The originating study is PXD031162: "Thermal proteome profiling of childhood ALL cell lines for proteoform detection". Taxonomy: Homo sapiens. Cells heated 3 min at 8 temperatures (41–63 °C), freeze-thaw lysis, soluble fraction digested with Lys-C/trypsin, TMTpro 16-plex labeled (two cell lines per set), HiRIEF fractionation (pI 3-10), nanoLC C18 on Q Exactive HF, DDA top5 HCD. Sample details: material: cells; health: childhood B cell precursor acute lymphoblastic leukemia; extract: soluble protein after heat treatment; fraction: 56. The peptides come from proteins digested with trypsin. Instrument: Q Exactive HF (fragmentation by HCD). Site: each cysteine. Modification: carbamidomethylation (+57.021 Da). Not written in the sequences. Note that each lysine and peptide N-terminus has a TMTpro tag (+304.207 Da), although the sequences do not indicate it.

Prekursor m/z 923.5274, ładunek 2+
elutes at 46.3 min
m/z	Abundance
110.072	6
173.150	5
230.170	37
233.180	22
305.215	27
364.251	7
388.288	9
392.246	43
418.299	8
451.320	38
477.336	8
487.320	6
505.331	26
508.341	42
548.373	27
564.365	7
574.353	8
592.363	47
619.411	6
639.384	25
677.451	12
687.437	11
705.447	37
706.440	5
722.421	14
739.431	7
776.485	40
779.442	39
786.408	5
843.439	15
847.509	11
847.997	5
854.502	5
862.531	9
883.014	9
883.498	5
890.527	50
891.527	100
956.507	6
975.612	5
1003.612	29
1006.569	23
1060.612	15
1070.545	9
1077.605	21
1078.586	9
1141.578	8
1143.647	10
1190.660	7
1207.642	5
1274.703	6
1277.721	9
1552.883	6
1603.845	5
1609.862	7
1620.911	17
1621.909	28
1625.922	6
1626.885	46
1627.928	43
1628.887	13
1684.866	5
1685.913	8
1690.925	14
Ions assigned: 305.215 (cleaved tag), 364.251 (a1), 392.246 (b1), 451.320 (y1), 477.336 (a2), 487.320 (b2-H2O), 505.331 (b2), 508.341 (y2), 564.365 (a3), 574.353 (b3-H2O), 592.363 (b3), 639.384 (y3), 677.451 (a4), 687.437 (b4-H2O), 705.447 (b4), 722.421 (y4-CH4SO), 776.485 (b5), 779.442 (y5-CH4SO), 843.439 (y5), 862.531 (a6), 890.527 (b6), 891.527 (prec-CH4SO++), 975.612 (a7), 1003.612 (b7), 1006.569 (y7-CH4SO), 1077.605 (y8-CH4SO), 1274.703 (b10-CH4SO), 1277.721 (y10-CH4SO)
Best candidate: SLSLANLGM[+15.9949]MGK
Reliability: firm, 98%
Monoisotopic mass: 1845.0349 Da | Mass error: +2.9 ppm | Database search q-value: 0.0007 | Source protein: F-box/LRR-repeat protein 18 (FBXL18, Q96ME1) | Organism: Homo sapiens